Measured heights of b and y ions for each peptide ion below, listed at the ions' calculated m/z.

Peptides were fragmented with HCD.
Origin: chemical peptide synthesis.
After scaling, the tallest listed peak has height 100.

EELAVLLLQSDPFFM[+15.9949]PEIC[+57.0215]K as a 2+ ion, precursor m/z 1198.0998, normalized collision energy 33
-----
147.113=67 = y1
259.092=100 = b2
372.177=56 = b3
443.214=68 = b4
542.282=68 = b5
-----

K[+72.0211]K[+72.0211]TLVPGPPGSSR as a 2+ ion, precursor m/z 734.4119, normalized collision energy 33
-----
175.119=4 = y1
262.151=1 = y2
377.696=1 = y8++
401.239=19 = b2
406.204=1 = y4
502.287=17 = b3
503.257=1 = y5
600.310=3 = y6
615.371=9 = b4
657.331=4 = y7
714.440=3 = b5
754.384=100 = y8
853.453=12 = y9
966.537=9 = y10
1067.584=25 = y11
1267.700=2 = y12
-----

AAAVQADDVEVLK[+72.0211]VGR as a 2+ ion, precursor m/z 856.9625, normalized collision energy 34
-----
143.081=28 = b2
175.119=48 = y1
214.119=82 = b3
232.140=17 = y2
313.187=18 = b4
331.209=20 = y3
441.246=8 = b5
512.283=6 = b6
531.325=24 = y4
644.409=28 = y5
691.862=5 = b13++
743.477=19 = y6
750.407=5 = y13++
872.520=42 = y7
971.588=29 = y8
1086.615=32 = y9
1201.642=55 = y10
1272.679=100 = y11
1382.716=16 = b13
1400.738=54 = y12
1499.806=9 = y13
-----

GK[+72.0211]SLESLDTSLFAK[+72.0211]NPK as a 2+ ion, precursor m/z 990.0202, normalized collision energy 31
-----
147.113=23 = y1
244.166=44 = y2
258.145=98 = b2
345.177=100 = b3
358.208=91 = y3
458.261=12 = b4
558.325=36 = y4
587.304=7 = b5
602.309=7 = b11++
629.362=45 = y5
674.336=12 = b6
711.362=4 = b13++
776.430=46 = y6
787.420=5 = b7
861.451=3 = y15++
868.441=1 = b15++
889.514=8 = y7
902.447=2 = b8
961.509=5 = y16++
976.546=35 = y8
1003.494=1 = b9
1077.594=38 = y9
1090.526=3 = b10
1192.621=45 = y10
1203.610=16 = b11
1305.705=33 = y11
1392.737=47 = y12
1521.780=27 = y13
1634.864=6 = y14
1721.896=6 = y15
-----

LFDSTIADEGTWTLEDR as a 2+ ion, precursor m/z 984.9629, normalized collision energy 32
-----
175.119=39 = y1
261.160=19 = b2
290.146=24 = y2
376.187=37 = b3
419.188=14 = y3
463.219=6 = b4
489.238=1 = y8++
532.273=10 = y4
564.266=10 = b5
633.320=16 = y5
677.350=2 = b6
797.373=1 = y14++
819.400=18 = y6
863.415=1 = b8
920.447=7 = y7
928.421=1 = y16++
977.469=35 = y8
992.457=1 = b9
1049.479=1 = b10
1106.511=41 = y9
1150.526=2 = b11
1221.538=51 = y10
1292.575=100 = y11
1336.606=1 = b12
1405.659=28 = y12
1506.707=14 = y13
1593.739=8 = y14
1708.766=7 = y15
1794.807=1 = b16
-----

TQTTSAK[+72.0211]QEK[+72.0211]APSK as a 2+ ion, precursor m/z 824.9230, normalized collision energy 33
-----
147.113=26 = y1
230.114=84 = b2
234.145=27 = y2
331.161=24 = b3
331.198=100 = y3
402.235=55 = y4
602.351=34 = y5
731.393=17 = y6
859.452=39 = y7
1059.568=40 = y8
1130.605=22 = y9
1217.637=61 = y10
1318.685=28 = y11
1419.733=47 = y12
-----

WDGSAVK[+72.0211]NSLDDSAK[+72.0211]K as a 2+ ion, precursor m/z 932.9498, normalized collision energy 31
-----
147.113=43 = y1
302.114=26 = b2
347.229=61 = y2
359.135=19 = b3
418.266=34 = y3
446.167=13 = b4
505.298=54 = y4
509.235=2 = b9++
517.204=23 = b5
616.273=18 = b6
620.325=38 = y5
625.317=11 = y10++
674.851=2 = y11++
710.370=1 = y12++
735.352=27 = y6
782.397=1 = y14++
816.389=3 = b7
848.436=31 = y7
935.468=54 = y8
1049.511=88 = y9
1249.627=100 = y10
1348.695=40 = y11
1419.733=23 = y12
1447.634=1 = b13
1506.765=3 = y13
1518.671=1 = b14
1563.786=8 = y14
1678.813=4 = y15
-----